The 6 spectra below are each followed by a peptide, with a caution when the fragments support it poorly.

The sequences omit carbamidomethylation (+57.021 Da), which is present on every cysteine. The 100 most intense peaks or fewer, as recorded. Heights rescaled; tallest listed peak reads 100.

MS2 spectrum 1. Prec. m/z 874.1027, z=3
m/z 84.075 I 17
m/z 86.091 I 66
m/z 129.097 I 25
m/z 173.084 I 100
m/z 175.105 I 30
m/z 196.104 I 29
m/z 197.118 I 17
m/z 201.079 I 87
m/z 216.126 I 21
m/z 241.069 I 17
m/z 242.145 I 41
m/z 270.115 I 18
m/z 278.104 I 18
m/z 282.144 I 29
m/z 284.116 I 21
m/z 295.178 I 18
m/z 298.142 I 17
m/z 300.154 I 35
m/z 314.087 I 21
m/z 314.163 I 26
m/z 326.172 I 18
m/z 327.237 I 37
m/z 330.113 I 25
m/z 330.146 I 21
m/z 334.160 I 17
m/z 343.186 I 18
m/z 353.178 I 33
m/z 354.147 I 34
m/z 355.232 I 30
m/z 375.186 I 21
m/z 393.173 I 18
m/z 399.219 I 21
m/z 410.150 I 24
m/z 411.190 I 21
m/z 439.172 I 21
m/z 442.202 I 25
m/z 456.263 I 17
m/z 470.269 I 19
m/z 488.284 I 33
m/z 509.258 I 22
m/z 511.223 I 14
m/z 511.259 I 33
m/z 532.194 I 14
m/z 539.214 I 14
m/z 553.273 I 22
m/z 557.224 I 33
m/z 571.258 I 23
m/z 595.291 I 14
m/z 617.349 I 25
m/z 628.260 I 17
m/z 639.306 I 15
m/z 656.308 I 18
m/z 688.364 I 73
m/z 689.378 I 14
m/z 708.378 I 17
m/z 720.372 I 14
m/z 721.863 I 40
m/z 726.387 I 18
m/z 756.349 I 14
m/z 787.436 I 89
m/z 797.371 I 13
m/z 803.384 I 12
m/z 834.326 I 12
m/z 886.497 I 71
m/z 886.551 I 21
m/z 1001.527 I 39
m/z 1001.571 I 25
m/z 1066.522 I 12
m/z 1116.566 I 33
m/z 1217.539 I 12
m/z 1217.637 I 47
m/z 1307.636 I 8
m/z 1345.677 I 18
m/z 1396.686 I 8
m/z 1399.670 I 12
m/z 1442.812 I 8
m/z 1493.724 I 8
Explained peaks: y4 (488.284), y6 (688.364), y7 (787.436), y8 (886.497), y9 (1001.527), y10 (1116.566), y12 (1345.677), y4-H2O (470.269), b6-H2O (553.273)
Match: AEELGAIIVDPS[+79.9663]KTDDVVAEIAER (likely, 75%); else AEELGAIIVDPSKT[+79.9663]DDVVAEIAER (unlikely, 15%)
Neutral mass: 2619.286 Da

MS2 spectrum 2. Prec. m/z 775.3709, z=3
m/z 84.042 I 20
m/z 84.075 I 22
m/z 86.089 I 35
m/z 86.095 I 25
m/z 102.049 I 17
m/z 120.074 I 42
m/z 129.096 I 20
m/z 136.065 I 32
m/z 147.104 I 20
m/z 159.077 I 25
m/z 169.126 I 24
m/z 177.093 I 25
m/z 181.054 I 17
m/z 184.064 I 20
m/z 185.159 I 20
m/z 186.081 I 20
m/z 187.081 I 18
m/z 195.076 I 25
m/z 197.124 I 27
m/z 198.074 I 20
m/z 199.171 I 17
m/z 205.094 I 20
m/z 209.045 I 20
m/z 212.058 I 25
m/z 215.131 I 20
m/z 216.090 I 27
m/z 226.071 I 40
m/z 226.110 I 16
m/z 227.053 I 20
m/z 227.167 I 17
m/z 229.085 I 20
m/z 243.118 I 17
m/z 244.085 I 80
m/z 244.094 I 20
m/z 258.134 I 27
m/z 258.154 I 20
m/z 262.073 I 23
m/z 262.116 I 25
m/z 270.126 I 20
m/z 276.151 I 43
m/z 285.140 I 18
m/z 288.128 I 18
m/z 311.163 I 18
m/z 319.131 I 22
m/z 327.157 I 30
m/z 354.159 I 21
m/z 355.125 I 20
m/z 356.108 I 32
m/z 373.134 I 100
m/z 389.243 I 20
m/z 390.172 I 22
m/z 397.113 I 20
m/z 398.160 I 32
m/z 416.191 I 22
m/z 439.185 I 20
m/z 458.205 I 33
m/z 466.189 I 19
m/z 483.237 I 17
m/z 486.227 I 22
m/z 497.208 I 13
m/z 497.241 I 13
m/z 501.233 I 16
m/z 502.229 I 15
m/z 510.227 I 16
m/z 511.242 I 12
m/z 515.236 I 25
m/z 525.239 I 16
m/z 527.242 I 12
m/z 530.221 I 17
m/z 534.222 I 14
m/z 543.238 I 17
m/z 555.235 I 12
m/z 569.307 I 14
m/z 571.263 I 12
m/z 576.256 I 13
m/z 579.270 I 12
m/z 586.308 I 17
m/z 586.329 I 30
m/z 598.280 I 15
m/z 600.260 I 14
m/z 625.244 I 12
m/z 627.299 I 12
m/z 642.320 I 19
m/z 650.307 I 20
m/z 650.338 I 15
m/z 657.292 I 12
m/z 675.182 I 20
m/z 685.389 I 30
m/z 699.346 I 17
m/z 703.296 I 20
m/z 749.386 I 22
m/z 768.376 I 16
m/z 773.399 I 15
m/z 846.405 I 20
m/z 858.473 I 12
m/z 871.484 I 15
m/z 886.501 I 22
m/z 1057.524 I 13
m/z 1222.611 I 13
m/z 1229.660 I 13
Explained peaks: y2 (276.151), y3 (389.243), y5 (650.307), y6 (749.386), b2 (244.094), b3 (373.134), b4 (486.227), b5 (543.238), b6 (642.320), b7 (699.346), b8 (846.405), y6-CH4SO (685.389), b3-H2O (355.125), b3-NH3 (356.108), b5-H2O (525.239), imm L/I (86.095)
Match: NEEIGVGFNAATGEWVNM[+15.9949]IEK (confident, 99%)
Precursor mass error: +5.1 ppm; Explained intensity: 20%; Neutral mass: 2323.091 Da

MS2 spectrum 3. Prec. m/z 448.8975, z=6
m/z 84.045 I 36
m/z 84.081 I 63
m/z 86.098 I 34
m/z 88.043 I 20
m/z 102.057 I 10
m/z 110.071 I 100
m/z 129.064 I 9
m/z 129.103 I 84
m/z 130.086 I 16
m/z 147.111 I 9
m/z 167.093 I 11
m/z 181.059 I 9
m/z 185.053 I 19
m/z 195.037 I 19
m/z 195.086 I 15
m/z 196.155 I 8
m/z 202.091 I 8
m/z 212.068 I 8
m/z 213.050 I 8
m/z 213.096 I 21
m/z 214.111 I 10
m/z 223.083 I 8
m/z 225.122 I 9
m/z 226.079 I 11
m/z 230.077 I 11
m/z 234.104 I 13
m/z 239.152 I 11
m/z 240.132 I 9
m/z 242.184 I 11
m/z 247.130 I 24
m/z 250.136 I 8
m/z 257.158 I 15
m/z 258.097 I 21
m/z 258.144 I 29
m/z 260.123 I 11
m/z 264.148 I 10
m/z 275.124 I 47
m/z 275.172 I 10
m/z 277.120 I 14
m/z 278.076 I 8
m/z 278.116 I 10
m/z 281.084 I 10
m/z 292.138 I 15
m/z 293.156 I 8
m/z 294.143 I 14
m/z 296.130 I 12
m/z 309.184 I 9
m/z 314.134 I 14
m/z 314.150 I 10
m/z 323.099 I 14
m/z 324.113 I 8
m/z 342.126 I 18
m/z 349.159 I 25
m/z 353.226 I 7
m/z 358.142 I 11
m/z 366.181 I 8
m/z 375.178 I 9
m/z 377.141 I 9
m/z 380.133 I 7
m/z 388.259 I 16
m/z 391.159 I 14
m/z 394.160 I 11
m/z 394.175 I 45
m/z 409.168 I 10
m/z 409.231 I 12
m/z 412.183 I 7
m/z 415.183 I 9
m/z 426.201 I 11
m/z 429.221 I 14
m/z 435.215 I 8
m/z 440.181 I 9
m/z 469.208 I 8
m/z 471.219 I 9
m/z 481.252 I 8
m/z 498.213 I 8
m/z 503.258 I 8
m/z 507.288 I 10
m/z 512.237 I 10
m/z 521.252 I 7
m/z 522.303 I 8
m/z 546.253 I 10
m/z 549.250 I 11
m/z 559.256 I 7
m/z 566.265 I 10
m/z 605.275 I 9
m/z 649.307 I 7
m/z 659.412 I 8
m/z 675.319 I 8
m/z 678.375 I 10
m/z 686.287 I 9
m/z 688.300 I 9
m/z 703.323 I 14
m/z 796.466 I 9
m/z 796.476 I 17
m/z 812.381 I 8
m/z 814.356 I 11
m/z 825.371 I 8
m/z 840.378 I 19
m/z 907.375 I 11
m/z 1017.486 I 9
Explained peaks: y1 (147.111), y2 (275.172), y3 (388.259), y6 (659.412), y7 (796.466), b2 (230.077), b3 (358.142), b4 (471.219), y1-H2O (129.103), y1-NH3 (130.086), y2-NH3 (258.144), b2-H2O (212.068), b2-NH3 (213.050), imm E-H2O (84.045), imm K-NH3 (84.081), imm L/I (86.098), imm H (110.071)
Match: DNQLLKPDEPGHHHHHHGTLLQK (probable, 90%)
Precursor mass error: -0.6 ppm; Explained intensity: 32%; Neutral mass: 2687.341 Da

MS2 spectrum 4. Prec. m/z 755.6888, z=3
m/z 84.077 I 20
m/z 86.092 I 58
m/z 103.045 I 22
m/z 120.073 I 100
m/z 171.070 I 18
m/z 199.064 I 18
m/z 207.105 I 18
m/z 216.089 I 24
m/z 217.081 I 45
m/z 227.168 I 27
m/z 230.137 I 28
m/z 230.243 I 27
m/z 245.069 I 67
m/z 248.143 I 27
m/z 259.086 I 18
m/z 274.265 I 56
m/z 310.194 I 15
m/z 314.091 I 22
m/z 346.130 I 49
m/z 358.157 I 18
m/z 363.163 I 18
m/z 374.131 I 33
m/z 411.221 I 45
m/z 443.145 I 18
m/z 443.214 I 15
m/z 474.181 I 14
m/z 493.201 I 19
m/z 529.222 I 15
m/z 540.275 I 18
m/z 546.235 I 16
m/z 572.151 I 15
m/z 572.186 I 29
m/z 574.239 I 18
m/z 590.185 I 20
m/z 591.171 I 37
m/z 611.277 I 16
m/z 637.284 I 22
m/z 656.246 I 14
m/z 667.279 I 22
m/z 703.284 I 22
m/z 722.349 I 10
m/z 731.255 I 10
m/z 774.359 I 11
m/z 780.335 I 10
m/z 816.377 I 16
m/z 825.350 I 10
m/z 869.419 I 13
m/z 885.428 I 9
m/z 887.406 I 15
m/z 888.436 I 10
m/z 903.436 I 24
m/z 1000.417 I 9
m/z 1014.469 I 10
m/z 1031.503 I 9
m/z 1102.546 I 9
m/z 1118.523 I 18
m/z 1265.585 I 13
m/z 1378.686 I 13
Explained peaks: y3 (411.221), y4 (540.275), y9 (1118.523), y10 (1265.585), y11 (1378.686), b2 (217.081), b5 (590.185), b6 (703.284), b7 (816.377), b8 (887.406), y5-H2O (637.284), y7-H2O++ (443.214), y8-NH3 (1014.469), b4-H2O (443.145), b5-H2O (572.186)
Match: ESDEELLALFSQFTDEYTK (probable, 90%)
Precursor mass error: +3.2 ppm; Explained intensity: 24%; Neutral mass: 2264.045 Da

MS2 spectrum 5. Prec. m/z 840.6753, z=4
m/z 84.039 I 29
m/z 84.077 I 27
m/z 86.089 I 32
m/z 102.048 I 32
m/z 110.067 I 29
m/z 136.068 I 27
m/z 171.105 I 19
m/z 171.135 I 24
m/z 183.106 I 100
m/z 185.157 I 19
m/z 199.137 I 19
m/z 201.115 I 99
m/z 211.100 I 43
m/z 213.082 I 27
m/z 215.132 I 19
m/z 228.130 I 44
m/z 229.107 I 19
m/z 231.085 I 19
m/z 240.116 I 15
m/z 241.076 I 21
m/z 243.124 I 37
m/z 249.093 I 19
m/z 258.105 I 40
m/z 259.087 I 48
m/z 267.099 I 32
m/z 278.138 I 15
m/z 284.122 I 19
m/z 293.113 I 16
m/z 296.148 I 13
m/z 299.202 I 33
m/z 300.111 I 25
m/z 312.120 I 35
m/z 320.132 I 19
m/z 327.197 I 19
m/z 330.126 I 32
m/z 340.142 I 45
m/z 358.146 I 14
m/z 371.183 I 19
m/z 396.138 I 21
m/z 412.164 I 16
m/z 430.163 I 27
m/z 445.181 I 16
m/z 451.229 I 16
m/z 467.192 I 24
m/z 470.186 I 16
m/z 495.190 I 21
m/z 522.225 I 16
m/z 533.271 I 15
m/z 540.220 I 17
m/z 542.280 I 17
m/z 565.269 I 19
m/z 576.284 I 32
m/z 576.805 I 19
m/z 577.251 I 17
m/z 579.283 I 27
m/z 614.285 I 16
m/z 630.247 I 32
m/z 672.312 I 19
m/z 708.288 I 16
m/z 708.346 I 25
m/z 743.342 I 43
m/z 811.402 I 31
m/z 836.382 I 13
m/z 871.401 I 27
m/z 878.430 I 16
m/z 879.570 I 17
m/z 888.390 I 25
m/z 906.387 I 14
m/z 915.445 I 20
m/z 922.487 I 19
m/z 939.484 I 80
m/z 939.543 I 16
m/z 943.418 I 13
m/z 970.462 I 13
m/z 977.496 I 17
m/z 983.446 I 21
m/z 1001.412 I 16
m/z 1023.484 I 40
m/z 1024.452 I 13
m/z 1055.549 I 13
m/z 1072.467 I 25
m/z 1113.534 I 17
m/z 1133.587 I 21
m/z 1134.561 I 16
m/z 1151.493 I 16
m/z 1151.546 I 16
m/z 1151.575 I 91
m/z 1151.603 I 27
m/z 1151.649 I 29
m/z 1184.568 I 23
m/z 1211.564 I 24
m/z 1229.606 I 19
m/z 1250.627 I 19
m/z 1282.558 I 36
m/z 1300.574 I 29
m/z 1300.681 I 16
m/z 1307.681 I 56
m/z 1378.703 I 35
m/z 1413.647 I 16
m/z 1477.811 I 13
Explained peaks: y8 (939.484), y10 (1151.575), y10++ (576.284), y11 (1250.627), y12 (1307.681), y13 (1378.703), b11 (1300.574), b12 (1413.647), y10-NH3 (1134.561), b5-H2O (540.220), b11-H2O (1282.558)
Match: EVEEALYEHEAIQEIVVAGVPDSYRGETVK (possible, 60%); else something unlisted (possible, 40%)
Neutral mass: 3358.672 Da

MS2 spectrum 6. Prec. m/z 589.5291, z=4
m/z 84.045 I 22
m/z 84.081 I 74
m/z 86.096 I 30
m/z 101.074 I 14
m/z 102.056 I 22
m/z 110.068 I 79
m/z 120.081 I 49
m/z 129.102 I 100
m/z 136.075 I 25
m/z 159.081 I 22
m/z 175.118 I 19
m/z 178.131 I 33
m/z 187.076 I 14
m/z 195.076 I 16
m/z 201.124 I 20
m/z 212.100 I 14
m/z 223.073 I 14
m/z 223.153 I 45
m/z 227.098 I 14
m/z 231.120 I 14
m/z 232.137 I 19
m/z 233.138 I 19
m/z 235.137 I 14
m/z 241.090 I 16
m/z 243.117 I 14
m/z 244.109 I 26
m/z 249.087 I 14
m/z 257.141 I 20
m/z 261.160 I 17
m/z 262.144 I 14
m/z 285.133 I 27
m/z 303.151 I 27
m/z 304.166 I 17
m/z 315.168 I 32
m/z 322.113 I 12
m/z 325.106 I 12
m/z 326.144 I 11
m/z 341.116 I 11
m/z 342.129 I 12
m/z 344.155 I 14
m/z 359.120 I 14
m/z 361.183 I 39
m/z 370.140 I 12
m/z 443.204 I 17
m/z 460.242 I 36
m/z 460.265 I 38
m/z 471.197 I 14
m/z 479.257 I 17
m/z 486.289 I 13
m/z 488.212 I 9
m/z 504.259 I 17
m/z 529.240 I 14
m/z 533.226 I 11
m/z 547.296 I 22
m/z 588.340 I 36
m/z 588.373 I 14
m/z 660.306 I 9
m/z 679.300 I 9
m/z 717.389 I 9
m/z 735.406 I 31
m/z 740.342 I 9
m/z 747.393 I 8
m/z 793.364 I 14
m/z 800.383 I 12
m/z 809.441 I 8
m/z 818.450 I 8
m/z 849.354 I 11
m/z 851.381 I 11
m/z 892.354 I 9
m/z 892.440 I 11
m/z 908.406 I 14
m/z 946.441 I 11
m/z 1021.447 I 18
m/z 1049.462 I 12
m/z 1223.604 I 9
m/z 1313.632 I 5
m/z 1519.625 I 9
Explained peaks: y1 (175.118), y2 (232.137), y3 (361.183), y4 (460.242), y6 (735.406), y9++ (547.296), b4 (471.197), b12 (1519.625), y3-NH3 (344.155), y6-H2O (717.389), y7-H2O (818.450), y11-H2O++ (660.306), b4-H2O++ (227.098), int. HIYD (529.240), imm K-NH3 (84.081), imm L/I (86.096), imm H (110.068), imm F (120.081), imm Y (136.075)
Match: DAFHIYDRDEQETFKVEGR (probable, 90%)
Precursor mass error: -2.3 ppm; Explained intensity: 33%; Neutral mass: 2354.087 Da

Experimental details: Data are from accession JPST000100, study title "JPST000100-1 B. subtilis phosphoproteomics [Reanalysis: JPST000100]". Species: Bacillus subtilis. Sample conditions: extract: phosphopeptide enrichment. Proteolysis was carried out with trypsin. MS/MS acquired on TripleTOF 5600.